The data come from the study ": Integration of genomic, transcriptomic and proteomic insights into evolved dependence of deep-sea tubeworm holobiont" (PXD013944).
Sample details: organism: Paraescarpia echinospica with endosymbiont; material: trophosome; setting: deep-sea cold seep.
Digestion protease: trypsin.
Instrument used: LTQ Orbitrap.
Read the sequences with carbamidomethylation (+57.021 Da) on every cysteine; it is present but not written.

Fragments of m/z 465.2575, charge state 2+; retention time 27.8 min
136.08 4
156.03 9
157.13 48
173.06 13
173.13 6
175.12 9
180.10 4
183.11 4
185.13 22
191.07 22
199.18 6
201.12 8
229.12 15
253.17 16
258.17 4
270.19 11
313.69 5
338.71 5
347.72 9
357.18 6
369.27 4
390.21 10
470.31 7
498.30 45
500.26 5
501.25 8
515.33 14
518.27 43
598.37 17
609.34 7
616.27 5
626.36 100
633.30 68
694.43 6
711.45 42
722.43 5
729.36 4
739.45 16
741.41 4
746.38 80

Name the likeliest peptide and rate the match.
IRVEQLDG
Assignment confidence: confident, 99%

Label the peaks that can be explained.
{"626.36": "b5", "498.30": "b4", "711.45": "a6", "191.07": "y2", "739.45": "b6", "253.17": "b2-NH3", "173.06": "y2-H2O", "270.19": "b2", "609.34": "b5-NH3", "470.31": "a4", "357.18": "int. VEQ", "313.69": "b5²⁺"}
Probably mixed in: ALLDQTNR, charge 2, m/z 465.75; its peaks: y1 175.12, b2 185.13, y3 390.21, y4 518.27, y5 633.30, y6 746.38